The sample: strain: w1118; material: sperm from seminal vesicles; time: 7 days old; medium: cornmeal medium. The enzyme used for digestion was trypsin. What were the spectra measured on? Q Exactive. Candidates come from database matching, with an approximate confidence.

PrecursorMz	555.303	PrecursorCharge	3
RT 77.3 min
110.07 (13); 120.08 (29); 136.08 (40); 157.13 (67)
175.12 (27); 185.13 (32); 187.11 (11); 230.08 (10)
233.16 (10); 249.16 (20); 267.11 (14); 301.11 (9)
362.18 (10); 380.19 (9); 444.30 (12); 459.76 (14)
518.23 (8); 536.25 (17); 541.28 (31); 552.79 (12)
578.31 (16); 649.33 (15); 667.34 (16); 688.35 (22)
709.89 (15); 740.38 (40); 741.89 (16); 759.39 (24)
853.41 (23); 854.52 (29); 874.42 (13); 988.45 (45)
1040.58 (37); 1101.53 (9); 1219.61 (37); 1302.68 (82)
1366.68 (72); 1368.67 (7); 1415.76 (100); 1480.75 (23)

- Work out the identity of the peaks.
  y1 (175.12), y3 (444.30), y7(2+) (459.76), y9(2+) (552.79), y10 (1219.61), y11 (1366.68), y12(2+) (740.38), b2 (185.13), y7-64 (854.52), y9-64 (1040.58), y11-64 (1302.68), y12-64 (1415.76), a2 (157.13), imm(F) (120.08)

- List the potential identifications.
  AILFDADM(+15.99)LVDLRR 90%